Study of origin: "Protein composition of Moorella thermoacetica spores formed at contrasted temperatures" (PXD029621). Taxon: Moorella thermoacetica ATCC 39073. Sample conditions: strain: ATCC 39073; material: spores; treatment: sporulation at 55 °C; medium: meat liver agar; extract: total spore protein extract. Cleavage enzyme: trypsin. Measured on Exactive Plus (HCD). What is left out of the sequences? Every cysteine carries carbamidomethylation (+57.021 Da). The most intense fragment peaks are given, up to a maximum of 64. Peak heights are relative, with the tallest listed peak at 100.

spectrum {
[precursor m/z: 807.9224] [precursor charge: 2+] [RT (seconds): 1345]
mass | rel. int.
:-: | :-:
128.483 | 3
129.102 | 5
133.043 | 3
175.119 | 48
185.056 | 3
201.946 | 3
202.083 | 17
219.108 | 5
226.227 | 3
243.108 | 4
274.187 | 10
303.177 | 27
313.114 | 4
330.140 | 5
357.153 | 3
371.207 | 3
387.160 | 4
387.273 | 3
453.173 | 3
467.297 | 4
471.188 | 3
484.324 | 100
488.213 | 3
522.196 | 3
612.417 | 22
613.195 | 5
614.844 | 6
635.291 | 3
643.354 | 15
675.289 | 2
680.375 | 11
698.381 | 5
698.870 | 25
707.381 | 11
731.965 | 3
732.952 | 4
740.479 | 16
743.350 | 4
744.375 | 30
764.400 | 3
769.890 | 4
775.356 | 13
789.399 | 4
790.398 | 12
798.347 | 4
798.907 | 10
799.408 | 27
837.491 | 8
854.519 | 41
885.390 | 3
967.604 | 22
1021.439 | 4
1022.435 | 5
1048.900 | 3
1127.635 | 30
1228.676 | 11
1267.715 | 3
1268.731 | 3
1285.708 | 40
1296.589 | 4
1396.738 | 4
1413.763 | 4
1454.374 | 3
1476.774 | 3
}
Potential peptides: {"SNQGTCINQKPIVR": "very high"}
Modified residues: only the fixed ones | Precursor mass error: -0.3 ppm | Matched intensity: 73% | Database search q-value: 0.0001 | Observed mass: 1613.830 Da | Residues whose order the peaks leave open: none
Labelled peaks:
133.043,imm(C(cam))
175.119,y1
185.056,b2-NH3
202.083,b2
243.108,int. NQ
274.187,y2
313.114,b3-NH3
330.140,b3
387.160,b4
387.273,y3
467.297,y4-NH3
471.188,b5-NH3
484.324,y4
488.213,b5
612.417,y5
614.844,y10 2+
643.354,y11 2+
698.381,y12-H2O 2+
698.870,y12-NH3 2+
707.381,y12 2+
740.479,y6
764.400,y13 2+
798.907,parent-H2O 2+
799.408,parent-NH3 2+
837.491,y7-NH3
854.519,y7
967.604,y8
1127.635,y9
1228.676,y10
1285.708,y11
1396.738,y12-NH3
1413.763,y12